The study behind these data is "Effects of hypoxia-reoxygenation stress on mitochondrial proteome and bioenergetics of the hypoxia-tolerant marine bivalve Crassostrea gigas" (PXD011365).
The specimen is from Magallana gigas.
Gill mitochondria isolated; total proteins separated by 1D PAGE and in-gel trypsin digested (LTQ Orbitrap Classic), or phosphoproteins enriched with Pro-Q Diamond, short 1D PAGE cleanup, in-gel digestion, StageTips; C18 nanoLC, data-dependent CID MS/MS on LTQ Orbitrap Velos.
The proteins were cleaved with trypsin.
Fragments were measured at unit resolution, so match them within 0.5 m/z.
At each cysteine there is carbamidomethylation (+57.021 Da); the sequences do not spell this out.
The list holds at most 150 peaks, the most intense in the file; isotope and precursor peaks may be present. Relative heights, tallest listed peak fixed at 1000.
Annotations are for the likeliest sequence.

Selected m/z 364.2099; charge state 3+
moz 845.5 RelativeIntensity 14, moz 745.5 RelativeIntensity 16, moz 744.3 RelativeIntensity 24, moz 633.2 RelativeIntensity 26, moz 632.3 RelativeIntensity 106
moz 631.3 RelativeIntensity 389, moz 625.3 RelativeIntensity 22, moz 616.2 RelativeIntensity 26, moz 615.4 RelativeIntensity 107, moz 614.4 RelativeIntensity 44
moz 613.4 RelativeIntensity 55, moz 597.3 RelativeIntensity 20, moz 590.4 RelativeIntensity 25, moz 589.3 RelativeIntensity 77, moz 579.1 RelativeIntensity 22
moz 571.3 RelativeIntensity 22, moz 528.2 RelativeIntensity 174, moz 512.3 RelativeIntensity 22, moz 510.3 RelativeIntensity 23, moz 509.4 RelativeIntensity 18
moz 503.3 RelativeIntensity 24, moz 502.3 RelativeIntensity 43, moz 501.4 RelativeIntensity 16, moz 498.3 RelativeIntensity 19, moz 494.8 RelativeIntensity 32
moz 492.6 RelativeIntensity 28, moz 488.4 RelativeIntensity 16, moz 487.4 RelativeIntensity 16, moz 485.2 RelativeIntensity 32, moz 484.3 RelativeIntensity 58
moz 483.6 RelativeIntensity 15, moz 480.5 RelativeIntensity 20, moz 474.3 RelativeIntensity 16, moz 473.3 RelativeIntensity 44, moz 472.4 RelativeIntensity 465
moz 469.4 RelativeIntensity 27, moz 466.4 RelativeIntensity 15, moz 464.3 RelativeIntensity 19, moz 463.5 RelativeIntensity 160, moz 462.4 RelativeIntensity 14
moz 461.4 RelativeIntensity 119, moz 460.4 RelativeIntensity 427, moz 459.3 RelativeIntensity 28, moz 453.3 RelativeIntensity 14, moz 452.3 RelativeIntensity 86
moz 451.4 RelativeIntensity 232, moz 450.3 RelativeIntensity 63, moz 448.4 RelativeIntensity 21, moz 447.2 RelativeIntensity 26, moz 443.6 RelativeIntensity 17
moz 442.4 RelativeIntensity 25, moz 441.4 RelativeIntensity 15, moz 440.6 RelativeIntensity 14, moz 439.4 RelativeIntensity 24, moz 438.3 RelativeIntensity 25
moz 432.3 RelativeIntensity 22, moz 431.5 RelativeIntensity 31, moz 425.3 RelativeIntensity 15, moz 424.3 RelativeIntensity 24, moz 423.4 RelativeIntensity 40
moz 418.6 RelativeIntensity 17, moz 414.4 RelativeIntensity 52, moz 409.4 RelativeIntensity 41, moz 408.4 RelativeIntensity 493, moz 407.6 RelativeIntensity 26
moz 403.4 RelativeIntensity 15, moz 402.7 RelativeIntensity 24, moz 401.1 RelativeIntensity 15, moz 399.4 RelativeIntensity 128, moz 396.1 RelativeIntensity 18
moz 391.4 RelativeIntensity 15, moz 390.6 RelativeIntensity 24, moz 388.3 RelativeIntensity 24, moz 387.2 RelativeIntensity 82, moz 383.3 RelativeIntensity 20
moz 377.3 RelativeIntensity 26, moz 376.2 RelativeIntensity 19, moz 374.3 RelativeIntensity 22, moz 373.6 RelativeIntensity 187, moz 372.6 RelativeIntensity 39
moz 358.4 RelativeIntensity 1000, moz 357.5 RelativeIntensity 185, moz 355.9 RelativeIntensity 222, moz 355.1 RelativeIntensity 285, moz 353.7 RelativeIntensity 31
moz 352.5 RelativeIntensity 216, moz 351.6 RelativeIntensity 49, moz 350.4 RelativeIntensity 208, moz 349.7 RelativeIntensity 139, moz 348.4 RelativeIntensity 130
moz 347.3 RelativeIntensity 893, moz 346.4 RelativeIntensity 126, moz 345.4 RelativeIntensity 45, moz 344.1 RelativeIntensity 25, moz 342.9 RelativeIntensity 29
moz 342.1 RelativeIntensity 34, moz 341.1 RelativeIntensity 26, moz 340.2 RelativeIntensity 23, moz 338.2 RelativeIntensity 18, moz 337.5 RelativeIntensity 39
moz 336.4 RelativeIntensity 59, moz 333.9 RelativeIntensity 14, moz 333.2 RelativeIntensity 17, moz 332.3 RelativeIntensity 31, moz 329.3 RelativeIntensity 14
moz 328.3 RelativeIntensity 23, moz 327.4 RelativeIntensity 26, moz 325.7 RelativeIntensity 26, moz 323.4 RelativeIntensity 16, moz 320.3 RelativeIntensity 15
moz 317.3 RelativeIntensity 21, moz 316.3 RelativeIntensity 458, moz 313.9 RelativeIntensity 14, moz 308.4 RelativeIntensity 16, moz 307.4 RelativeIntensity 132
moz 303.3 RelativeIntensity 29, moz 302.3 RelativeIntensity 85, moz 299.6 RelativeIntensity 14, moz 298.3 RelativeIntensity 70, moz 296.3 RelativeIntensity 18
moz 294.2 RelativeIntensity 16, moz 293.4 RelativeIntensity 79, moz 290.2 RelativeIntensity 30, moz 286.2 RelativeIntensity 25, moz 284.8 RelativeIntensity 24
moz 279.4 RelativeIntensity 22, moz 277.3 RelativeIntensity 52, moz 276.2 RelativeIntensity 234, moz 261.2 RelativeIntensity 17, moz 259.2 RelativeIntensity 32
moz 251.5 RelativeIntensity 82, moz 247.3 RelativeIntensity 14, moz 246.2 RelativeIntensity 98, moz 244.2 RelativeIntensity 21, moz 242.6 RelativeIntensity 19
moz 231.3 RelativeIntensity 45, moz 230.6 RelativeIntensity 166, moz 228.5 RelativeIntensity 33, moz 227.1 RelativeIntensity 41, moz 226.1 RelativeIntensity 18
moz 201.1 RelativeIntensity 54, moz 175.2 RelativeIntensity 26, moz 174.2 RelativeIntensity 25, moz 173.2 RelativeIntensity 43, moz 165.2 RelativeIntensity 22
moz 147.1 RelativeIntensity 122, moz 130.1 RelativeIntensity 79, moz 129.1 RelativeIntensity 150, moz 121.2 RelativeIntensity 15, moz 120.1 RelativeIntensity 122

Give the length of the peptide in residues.
Length: 9 residues.

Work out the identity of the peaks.
147.1 (y1) | 246.2 (y2) | 347.3 (y3) | 460.4 (y4) | 230.6 (y4²⁺) | 589.3 (y5) | 408.4 (y7²⁺) | 472.4 (y8²⁺) | 276.2 (b2) | 502.3 (b4) | 631.3 (b5) | 316.3 (b5²⁺) | 744.3 (b6) | 129.1 (y1-H2O) | 399.4 (y7-H2O²⁺) | 358.4 (p-H2O³⁺) | 120.1 (immonium F) | 461.4 (y4 isotope) | 590.4 (y5 isotope) | 632.3 (b5 isotope)

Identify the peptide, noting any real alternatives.
FKPEEITVK (99%)